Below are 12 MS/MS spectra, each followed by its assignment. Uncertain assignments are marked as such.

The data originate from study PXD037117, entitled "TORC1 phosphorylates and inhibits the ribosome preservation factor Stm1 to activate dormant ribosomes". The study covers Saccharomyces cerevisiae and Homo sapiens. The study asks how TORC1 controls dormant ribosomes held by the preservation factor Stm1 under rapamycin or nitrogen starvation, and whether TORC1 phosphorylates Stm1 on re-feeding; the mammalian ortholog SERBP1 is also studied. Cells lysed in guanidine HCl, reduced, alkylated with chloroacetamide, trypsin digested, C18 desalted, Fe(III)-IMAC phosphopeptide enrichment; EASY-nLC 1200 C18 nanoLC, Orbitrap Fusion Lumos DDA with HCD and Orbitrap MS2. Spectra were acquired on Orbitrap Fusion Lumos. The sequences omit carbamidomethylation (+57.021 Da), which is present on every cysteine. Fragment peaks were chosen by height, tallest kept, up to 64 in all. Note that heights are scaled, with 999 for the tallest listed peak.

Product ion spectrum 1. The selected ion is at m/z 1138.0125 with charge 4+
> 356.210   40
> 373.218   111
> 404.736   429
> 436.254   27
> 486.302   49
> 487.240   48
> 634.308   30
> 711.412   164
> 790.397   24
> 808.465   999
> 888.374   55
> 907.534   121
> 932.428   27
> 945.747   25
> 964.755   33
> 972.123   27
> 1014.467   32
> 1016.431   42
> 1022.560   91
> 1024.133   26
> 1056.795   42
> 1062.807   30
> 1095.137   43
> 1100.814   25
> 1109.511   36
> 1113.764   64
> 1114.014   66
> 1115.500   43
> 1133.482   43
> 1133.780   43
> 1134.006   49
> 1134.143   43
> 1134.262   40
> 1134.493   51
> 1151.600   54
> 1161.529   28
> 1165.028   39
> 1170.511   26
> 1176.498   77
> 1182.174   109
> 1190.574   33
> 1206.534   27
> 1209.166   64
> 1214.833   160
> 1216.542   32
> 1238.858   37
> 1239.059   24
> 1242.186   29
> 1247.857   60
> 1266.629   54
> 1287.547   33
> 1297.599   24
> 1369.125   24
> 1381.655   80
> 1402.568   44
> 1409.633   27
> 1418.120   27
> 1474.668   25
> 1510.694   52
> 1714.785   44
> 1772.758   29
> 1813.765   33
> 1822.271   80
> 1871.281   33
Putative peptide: RFNS[Phospho]FGVQVGDDSLESHGITLHNEDGFEDDEDVPPQLPTR
Match probability: 99%
Alternative assignments: none
Fragment ions:
mz,ion
356.210,y6++
373.218,y3
404.736,y7++
436.254,internal PPQL
486.302,y4
487.240,b4-H3PO4
634.308,b5-H3PO4
711.412,y6
790.397,b7-H3PO4
808.465,y7
888.374,b7
907.534,y8
945.747,b25+++
964.755,b26+++
1016.431,b8
1022.560,y9
1056.795,b28+++
1095.137,b29+++
1115.500,b9
1133.482,b30+++
1151.600,y10
1161.529,b21-H2O++
1176.498,b31+++
1214.833,b32+++
1239.059,b22++
1247.857,b33+++
1266.629,y11
1287.547,b11
1297.599,y23++
1369.125,b25-H3PO4++
1381.655,y12
1402.568,b12
1409.633,y25++
1418.120,b25++
1510.694,y13
1714.785,y15
1772.758,b32-H3PO4++
1871.281,b33++

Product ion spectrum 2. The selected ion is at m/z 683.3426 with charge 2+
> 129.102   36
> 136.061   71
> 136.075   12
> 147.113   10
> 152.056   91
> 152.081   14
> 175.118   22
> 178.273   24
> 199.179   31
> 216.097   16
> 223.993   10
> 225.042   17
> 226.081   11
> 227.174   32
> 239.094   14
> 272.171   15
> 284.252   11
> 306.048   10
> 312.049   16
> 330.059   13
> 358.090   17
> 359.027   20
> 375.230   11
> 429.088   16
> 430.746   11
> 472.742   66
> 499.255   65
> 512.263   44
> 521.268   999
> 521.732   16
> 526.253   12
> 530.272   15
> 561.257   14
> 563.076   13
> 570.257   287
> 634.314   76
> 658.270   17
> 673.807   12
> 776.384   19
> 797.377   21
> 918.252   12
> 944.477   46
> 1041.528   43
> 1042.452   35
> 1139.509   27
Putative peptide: unknown

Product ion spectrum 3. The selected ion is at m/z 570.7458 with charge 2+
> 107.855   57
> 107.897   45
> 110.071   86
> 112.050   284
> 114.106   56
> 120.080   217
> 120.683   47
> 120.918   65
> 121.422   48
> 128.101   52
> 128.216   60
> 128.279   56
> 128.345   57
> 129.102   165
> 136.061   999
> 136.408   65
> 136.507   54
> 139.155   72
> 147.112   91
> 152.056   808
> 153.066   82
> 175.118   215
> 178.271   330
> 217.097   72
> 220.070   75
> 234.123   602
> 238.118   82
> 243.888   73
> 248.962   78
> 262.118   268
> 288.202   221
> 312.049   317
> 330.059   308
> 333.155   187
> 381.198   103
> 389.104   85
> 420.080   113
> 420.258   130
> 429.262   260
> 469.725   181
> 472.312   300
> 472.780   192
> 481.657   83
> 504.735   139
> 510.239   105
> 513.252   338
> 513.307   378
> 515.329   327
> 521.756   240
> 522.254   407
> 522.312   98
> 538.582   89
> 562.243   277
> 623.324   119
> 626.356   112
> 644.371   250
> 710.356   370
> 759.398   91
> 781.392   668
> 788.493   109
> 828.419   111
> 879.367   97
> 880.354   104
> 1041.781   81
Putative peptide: NFASLEHS[Phospho]R
Match probability: 98%
Alternative assignments: none
Fragment ions:
mz,ion
110.071,imm H
120.080,imm F
175.118,y1
234.123,a2
262.118,b2
333.155,b3
381.198,y3-H3PO4
504.735,y8-H2O++
510.239,y4-H3PO4
521.756,prec-H3PO4++
562.243,prec-NH3++
623.324,y5-H3PO4
710.356,y6-H3PO4
781.392,b7-H2O
879.367,y7

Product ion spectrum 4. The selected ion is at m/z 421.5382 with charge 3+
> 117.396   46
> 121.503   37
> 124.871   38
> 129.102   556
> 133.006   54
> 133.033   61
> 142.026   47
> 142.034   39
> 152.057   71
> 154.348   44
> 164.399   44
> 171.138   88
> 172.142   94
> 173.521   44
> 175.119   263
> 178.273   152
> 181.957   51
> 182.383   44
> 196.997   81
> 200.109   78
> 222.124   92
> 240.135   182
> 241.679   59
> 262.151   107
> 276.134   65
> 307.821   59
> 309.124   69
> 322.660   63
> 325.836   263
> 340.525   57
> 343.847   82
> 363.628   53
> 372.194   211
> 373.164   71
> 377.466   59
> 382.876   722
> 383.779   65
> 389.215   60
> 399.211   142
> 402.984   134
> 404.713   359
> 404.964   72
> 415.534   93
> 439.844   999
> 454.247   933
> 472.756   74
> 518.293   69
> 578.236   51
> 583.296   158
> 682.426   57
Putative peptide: EKVS[Phospho]RPSSHR
Match probability: 95%
Alternative assignments: none
Fragment ions:
mz,ion
175.119,y1
200.109,y3++
240.135,b2-H2O
399.211,y3
404.713,y7-H3PO4++
415.534,prec-H2O+++
454.247,y8-H3PO4++
518.293,y9-H3PO4++
583.296,y5

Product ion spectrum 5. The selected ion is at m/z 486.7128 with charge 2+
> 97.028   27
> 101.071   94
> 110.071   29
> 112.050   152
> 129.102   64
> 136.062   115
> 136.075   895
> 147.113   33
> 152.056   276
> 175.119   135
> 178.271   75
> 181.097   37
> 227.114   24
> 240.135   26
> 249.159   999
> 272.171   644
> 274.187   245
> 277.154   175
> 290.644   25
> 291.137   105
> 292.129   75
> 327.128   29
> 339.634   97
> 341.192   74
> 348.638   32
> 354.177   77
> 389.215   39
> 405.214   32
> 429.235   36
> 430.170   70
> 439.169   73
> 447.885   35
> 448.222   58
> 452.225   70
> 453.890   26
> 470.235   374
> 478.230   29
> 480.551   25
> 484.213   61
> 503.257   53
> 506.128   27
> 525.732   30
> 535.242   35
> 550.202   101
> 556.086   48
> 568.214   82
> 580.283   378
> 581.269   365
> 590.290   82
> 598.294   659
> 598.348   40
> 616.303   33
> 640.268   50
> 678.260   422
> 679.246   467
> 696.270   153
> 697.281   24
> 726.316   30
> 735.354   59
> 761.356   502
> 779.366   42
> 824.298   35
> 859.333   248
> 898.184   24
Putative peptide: LYQES[Phospho]PR
Match probability: 99%
Alternative assignments: none
Fragment ions:
mz,ion
101.071,imm Q
136.075,imm Y
175.119,y1
249.159,a2
272.171,y2
277.154,b2
292.129,internal YQ
339.634,y5-H2O++
341.192,y3-H3PO4
348.638,y5++
405.214,b3
430.170,y6++
439.169,y3
470.235,y4-H3PO4
550.202,y4-H2O
568.214,y4
598.294,y5-H3PO4
678.260,y5-H2O
679.246,y5-NH3
696.270,y5
697.281,y5 iso1
761.356,y6-H3PO4
859.333,y6

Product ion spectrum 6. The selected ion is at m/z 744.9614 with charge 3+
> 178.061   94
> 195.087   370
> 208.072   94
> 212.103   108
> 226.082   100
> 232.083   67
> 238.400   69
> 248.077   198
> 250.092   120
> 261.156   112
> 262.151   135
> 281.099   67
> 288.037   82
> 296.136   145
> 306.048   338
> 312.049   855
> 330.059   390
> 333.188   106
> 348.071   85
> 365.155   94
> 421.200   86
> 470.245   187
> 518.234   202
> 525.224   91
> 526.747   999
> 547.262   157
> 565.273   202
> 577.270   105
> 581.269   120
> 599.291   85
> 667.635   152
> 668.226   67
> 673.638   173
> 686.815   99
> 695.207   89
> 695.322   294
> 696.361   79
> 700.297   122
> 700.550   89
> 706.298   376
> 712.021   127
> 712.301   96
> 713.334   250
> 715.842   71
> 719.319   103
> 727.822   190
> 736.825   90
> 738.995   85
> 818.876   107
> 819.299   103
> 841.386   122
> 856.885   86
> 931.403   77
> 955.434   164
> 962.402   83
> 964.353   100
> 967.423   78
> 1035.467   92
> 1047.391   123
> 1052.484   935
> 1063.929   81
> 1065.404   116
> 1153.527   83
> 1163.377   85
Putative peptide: GHTS[Phospho]SIS[Phospho]SYTPNQNEHASR
Match probability: 30%
Alternative assignments: GHTS[Phospho]SISS[Phospho]YTPNQNEHASR (prob. 25%); GHTSS[Phospho]IS[Phospho]SYTPNQNEHASR (prob. 20%); GHTSS[Phospho]ISS[Phospho]YTPNQNEHASR (prob. 15%)
Positional isomers that this scan does not fully resolve.
Fragment ions (best match):
mz,ion
195.087,b2
212.103,internal PN
262.151,y2
296.136,b3
333.188,y3
365.155,b4-H3PO4
421.200,y7++
470.245,y4
518.234,y9-NH3++
526.747,y9++
565.273,b6-H3PO4
577.270,y10++
599.291,y5
695.322,y6-H2O
712.301,prec-H3PO4+++
713.334,y6
736.825,y13-H3PO4++
819.299,b8-H3PO4
841.386,y7
955.434,y8
1035.467,y9-NH3
1052.484,y9
1153.527,y10
1163.377,b10-H2O

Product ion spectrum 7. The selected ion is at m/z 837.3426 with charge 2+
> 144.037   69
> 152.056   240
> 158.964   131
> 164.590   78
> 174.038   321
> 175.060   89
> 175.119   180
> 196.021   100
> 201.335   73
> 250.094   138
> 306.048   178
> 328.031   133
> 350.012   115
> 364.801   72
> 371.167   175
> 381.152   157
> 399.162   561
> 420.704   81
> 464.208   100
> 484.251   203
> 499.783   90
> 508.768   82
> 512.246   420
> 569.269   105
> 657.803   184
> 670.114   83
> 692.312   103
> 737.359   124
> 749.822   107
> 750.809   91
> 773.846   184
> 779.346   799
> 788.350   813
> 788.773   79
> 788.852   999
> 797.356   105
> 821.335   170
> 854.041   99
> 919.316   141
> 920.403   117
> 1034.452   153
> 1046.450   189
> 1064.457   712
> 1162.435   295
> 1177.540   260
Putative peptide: SSSHIGSVSNSS[Phospho]SSDR
Match probability: 35%
Alternative assignments: SSSHIGSVSNS[Phospho]SSSDR (prob. 30%); SSSHIGSVS[Phospho]NSSSSDR (prob. 20%); SSSHIGSVSNSSSS[Phospho]DR (prob. 5%)
Positional isomers that this scan does not fully resolve.
Fragment ions (best match):
mz,ion
175.119,y1
371.167,a4
381.152,b4-H2O
399.162,b4
464.208,y4
484.251,a5
512.246,b5
569.269,b6
657.803,y13-H3PO4++
737.359,b8-H2O
788.350,prec-H3PO4++
788.852,prec-H3PO4++ iso1
821.335,y8-H3PO4
919.316,y8
920.403,y9-H3PO4
1064.457,y11-H3PO4
1162.435,y11
1177.540,y12-H3PO4

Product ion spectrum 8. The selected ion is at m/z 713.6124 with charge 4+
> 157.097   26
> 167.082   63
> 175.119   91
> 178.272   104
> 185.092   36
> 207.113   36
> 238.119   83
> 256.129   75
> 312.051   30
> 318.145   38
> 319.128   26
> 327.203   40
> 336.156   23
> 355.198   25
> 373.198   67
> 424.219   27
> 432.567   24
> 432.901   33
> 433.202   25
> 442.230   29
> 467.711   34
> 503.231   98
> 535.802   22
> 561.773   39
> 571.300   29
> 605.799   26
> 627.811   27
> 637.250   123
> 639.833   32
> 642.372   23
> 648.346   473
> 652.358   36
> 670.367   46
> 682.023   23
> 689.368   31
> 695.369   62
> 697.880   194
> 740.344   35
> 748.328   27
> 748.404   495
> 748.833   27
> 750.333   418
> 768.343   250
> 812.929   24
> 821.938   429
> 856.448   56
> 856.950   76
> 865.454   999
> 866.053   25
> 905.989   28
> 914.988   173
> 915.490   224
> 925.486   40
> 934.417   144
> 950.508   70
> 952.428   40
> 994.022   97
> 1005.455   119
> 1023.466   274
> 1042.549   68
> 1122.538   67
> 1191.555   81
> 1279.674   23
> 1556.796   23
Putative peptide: RFS[Phospho]PSLPSAVSFTVPEVERLPYHR
Match probability: 98%
Alternative assignments: none
Fragment ions:
mz,ion
157.097,internal PS-CO
167.082,internal PS-H2O
175.119,y1
185.092,internal PS
238.119,internal PSA-H2O
256.129,internal PSA
318.145,internal SFT-H2O
319.128,b5-H2O++
336.156,internal SFT
355.198,internal PSAV
373.198,b3-H3PO4
432.567,y10+++
432.901,y10+++ iso1
433.202,b7++
442.230,internal PSAVS
467.711,b8-H2O++
503.231,b9-H2O++
561.773,b10++
637.250,b5-H2O
639.833,y10-NH3++
648.346,y10++
670.367,b6-H3PO4
689.368,y11-NH3++
695.369,y18+++
697.880,y11++
740.344,a6
748.404,y12++
750.333,b6-H2O
768.343,b6
812.929,y13-H2O++
821.938,y13++
856.448,y14-H2O++
856.950,y14-H2O++ iso1
865.454,y14++
905.989,y15-H2O++
914.988,y15++
915.490,y15++ iso1
925.486,b9-H3PO4
934.417,b8-H2O
950.508,y16++
952.428,b8
994.022,y17++
1005.455,b9-H2O
1023.466,b9
1042.549,y18++
1122.538,b10
1191.555,b11-H2O

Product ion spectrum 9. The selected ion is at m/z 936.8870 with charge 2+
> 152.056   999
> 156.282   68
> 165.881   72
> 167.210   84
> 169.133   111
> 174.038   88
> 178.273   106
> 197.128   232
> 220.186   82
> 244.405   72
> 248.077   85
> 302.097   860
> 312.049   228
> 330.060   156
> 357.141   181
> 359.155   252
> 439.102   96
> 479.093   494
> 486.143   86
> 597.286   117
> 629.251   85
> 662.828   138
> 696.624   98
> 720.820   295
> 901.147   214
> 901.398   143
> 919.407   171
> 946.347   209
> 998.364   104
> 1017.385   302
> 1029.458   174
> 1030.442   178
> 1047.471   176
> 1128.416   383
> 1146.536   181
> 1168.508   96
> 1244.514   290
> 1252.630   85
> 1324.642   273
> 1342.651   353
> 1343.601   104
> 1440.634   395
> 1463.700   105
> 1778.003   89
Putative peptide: ADDMPVVQADNQTSSS[Phospho]K
Match probability: 40%
Alternative assignments: ADDMPVVQADNQTSS[Phospho]SK (prob. 25%); ADDMPVVQADNQTS[Phospho]SSK (prob. 25%); ADDMPVVQADNQT[Phospho]SSSK (prob. 10%)
Positional isomers that this scan does not fully resolve.
Fragment ions (best match):
mz,ion
169.133,internal PV-CO
197.128,internal PV
302.097,b3
720.820,y13++
919.407,y9-H3PO4
946.347,y8
1017.385,y9
1047.471,y10-H3PO4
1128.416,y10-NH3
1146.536,y11-H3PO4
1244.514,y11
1342.651,y13-H3PO4
1440.634,y13

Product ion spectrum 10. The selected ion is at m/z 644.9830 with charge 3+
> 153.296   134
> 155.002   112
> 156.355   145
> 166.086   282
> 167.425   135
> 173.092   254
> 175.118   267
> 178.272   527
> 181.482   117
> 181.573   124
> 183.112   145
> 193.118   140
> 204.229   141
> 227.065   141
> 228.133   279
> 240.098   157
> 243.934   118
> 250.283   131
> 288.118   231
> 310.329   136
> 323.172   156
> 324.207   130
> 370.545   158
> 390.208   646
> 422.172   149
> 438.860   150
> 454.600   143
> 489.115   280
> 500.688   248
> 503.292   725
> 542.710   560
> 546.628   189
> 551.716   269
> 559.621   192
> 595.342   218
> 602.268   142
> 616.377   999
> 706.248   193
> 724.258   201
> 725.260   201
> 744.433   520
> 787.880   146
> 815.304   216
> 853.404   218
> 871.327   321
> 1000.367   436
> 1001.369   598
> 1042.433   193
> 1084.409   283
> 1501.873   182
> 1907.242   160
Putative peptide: unassigned

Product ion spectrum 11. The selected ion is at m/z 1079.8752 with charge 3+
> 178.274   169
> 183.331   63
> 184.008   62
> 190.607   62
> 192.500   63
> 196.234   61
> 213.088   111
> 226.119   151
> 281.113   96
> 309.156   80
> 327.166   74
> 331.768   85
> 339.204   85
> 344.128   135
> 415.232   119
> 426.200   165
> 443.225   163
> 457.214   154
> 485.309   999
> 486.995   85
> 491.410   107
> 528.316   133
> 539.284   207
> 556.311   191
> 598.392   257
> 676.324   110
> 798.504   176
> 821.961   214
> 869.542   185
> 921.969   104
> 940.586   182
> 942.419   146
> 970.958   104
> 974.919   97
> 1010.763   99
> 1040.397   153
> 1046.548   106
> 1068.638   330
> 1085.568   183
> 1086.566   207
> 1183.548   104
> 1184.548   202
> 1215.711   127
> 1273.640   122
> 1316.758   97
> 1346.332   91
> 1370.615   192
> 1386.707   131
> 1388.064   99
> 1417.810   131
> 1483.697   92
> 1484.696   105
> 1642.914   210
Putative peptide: none found

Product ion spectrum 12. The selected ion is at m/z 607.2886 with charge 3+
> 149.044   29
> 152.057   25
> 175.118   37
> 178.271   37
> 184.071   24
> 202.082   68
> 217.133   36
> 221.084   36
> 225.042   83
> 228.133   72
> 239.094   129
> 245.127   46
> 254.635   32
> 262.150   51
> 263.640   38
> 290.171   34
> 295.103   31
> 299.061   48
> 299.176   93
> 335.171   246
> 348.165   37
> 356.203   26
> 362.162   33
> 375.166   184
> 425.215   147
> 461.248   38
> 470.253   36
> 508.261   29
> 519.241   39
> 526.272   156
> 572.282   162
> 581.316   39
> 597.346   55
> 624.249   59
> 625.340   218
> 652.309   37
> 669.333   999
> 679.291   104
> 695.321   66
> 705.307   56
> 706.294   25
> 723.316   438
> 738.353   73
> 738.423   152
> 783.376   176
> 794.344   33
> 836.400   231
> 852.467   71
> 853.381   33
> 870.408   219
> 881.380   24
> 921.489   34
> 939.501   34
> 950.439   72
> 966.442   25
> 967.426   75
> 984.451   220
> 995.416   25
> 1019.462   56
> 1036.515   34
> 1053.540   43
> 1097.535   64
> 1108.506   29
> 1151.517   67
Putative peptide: RAQS[Phospho]TVLNSNPFYSR
Match probability: 95%
Alternative assignments: none
Fragment ions:
mz,ion
175.118,y1
184.071,internal NS-H2O
202.082,internal NS
228.133,internal LN
245.127,y2-NH3
262.150,y2
263.640,b5-H3PO4++
335.171,y5++
356.203,b3
362.162,b6++
425.215,y3
470.253,b9-H3PO4++
519.241,b9++
526.272,b5-H3PO4
572.282,y4
624.249,b5
625.340,b6-H3PO4
652.309,y5-NH3
669.333,y5
695.321,a6
705.307,b6-H2O
706.294,b6-NH3
723.316,b6
738.423,b7-H3PO4
783.376,y6
836.400,b7
852.467,b8-H3PO4
853.381,y7-NH3
870.408,y7
939.501,b9-H3PO4
950.439,b8
966.442,y8-H2O
967.426,y8-NH3
984.451,y8
1019.462,b9-H2O
1053.540,b10-H3PO4
1097.535,y9
1151.517,b10